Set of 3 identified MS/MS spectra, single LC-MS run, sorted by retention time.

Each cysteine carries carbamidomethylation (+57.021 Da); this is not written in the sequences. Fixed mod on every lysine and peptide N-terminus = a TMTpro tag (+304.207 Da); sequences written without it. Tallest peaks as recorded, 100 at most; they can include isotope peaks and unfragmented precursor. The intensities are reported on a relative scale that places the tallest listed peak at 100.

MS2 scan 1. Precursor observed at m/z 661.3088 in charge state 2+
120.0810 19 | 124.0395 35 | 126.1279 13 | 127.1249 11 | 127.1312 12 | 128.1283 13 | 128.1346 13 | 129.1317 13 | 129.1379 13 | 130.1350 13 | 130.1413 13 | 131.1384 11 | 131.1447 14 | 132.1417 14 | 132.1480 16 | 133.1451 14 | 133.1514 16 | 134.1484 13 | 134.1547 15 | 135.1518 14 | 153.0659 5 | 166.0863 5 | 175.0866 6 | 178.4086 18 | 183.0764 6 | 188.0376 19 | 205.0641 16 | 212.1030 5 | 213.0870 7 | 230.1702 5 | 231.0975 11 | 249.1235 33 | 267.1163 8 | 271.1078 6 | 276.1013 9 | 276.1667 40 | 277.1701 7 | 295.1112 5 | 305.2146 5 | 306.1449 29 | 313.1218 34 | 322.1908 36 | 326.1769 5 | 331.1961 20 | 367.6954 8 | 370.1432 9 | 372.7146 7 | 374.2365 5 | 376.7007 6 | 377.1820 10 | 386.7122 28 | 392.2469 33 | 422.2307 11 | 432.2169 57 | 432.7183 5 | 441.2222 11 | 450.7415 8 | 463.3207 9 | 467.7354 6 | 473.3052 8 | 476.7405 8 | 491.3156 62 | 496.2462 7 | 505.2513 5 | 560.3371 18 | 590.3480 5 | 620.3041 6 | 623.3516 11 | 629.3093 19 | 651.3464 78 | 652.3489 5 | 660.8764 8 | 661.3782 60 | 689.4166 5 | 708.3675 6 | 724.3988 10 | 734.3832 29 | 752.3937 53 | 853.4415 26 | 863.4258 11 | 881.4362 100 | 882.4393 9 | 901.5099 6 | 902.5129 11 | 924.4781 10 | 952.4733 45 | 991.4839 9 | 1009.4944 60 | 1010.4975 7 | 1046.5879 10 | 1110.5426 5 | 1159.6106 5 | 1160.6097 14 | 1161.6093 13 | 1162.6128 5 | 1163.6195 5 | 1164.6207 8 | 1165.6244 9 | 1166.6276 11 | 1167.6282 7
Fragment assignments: imm. F = 120.0810, reporter = 126.1279, reporter = 127.1249, reporter = 127.1312, reporter = 128.1283, reporter = 128.1346, reporter = 129.1317, reporter = 129.1379, reporter = 130.1350, reporter = 130.1413, reporter = 131.1384, reporter = 131.1447, reporter = 132.1417, reporter = 132.1480, reporter = 133.1451, reporter = 133.1514, reporter = 134.1484, reporter = 134.1547, reporter = 135.1518, y1 = 166.0863, internal GM[Oxidation] = 205.0641, internal TE-H2O = 213.0870, internal TE = 231.0975, y2-CH4SO = 249.1235, internal AGM[Oxidation] = 276.1013, y2-H2O = 295.1112, cleaved tag = 305.2146, y3-CH4SO = 306.1449, y2 = 313.1218, y3 = 370.1432, y4-CH4SO = 377.1820, b1 = 392.2469, a2 = 463.3207, b2-H2O = 473.3052, b2 = 491.3156, a3 = 623.3516, parent-CH4SO++ = 629.3093, b3 = 651.3464, b3 isotope = 652.3489, a4 = 724.3988, b4-H2O = 734.3832, b4 = 752.3937, a5 = 853.4415, b5-H2O = 863.4258, b5 = 881.4362, b5 isotope = 882.4393, a6 = 924.4781, b6 = 952.4733, b7-H2O = 991.4839, b7 = 1009.4944, b7 isotope = 1010.4975
Assignment: SVCTEAGM[Oxidation]F
Estimated confidence: 0.99
PTMs: oxidation on M8
Explained intensity: 63%
Bonds covered: 8 of 8
Observed mass: 1320.603 Da

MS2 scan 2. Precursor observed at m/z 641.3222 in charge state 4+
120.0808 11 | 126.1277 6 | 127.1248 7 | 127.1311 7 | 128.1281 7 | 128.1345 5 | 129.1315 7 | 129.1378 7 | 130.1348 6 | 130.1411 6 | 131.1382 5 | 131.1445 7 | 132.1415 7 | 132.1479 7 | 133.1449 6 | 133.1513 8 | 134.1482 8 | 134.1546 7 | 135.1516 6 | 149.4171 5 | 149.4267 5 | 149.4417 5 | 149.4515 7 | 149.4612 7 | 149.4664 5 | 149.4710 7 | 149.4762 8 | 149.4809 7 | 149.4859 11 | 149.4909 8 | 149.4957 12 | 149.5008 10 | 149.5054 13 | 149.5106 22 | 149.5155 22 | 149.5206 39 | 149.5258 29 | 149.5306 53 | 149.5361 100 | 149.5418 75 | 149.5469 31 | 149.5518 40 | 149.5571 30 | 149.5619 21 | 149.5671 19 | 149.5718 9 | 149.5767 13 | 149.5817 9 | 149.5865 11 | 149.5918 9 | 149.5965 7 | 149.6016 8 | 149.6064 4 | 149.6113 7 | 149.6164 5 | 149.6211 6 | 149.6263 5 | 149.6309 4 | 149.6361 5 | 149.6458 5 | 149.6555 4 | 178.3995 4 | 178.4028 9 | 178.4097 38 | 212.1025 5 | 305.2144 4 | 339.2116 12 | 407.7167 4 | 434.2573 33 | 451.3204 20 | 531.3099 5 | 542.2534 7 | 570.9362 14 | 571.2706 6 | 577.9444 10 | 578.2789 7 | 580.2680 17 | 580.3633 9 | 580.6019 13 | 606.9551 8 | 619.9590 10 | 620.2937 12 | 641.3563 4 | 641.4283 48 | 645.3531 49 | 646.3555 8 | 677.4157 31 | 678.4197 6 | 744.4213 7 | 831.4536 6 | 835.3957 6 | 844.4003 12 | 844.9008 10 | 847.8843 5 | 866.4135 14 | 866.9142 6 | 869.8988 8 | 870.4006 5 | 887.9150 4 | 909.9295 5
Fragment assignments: imm. F = 120.0808, reporter = 126.1277, reporter = 127.1248, reporter = 127.1311, reporter = 128.1281, reporter = 128.1345, reporter = 129.1315, reporter = 129.1378, reporter = 130.1348, reporter = 130.1411, reporter = 131.1382, reporter = 131.1445, reporter = 132.1415, reporter = 132.1479, reporter = 133.1449, reporter = 133.1513, reporter = 134.1482, reporter = 134.1546, reporter = 135.1516, cleaved tag = 305.2144, y3++ = 339.2116, b1 = 434.2573, y1 = 451.3204, b2 = 531.3099, y2 = 580.3633, b3 = 645.3531, b3 isotope = 646.3555, y3 = 677.4157, y3 isotope = 678.4197, b4 = 744.4213, b5 = 831.4536, y12++ = 866.4135, y12++ isotope = 866.9142, y13++ = 909.9295
Assignment: EPNVSPSQVTENNFPEK plus a calcium ion in place of two protons (+37.947 Da), site not determined
Estimated confidence: 0.90
Observed mass: 2561.260 Da

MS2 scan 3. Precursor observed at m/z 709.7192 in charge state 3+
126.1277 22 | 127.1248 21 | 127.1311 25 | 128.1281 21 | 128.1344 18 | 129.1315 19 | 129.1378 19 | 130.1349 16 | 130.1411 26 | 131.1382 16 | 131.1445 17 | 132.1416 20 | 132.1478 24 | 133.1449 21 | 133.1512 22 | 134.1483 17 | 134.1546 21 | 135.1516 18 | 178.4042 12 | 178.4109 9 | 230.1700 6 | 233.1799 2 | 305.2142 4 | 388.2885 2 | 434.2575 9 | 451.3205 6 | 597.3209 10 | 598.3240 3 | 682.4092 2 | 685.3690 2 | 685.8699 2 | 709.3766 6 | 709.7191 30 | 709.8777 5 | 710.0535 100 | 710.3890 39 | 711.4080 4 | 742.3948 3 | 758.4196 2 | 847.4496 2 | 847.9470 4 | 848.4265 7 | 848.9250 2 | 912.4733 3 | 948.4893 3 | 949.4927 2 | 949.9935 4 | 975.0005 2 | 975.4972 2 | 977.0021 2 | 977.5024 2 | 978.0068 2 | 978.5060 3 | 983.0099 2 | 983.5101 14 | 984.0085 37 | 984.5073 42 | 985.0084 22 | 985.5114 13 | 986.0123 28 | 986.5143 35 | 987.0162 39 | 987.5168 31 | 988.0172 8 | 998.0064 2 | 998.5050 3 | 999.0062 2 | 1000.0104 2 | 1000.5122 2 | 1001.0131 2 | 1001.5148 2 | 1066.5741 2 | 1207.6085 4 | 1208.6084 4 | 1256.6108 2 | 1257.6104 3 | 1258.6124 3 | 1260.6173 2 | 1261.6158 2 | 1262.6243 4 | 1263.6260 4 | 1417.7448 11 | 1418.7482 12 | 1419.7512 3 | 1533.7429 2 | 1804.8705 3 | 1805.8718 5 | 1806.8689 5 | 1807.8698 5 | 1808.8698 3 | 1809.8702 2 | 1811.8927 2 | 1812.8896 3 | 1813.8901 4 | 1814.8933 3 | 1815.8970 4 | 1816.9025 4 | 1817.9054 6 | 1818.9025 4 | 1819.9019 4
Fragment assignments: reporter = 126.1277, reporter = 127.1248, reporter = 127.1311, reporter = 128.1281, reporter = 128.1344, reporter = 129.1315, reporter = 129.1378, reporter = 130.1349, reporter = 130.1411, reporter = 131.1382, reporter = 131.1445, reporter = 132.1416, reporter = 132.1478, reporter = 133.1449, reporter = 133.1512, reporter = 134.1483, reporter = 134.1546, reporter = 135.1516, cleaved tag = 305.2142, b1 = 434.2575, y1 = 451.3205, b2 = 597.3209, b2 isotope = 598.3240, a3 = 682.4092, parent+++ = 709.7191, y3 = 758.4196, y12++ = 847.4496, y12++ isotope = 847.9470, y8 = 1207.6085, y8 isotope = 1208.6084, y10 = 1417.7448, y10 isotope = 1418.7482, y10 2nd isotope = 1419.7512
Assignment: EYLPIGGLAEFCK, carrying a sodium ion in place of a proton (+21.982 Da) at an undetermined site
Estimated confidence: 0.90
Observed mass: 2126.136 Da

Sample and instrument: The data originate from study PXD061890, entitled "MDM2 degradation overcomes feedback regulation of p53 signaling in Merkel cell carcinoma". organism=Homo sapiens. Proteins were digested with trypsin. Acquired on Orbitrap Fusion Lumos with HCD.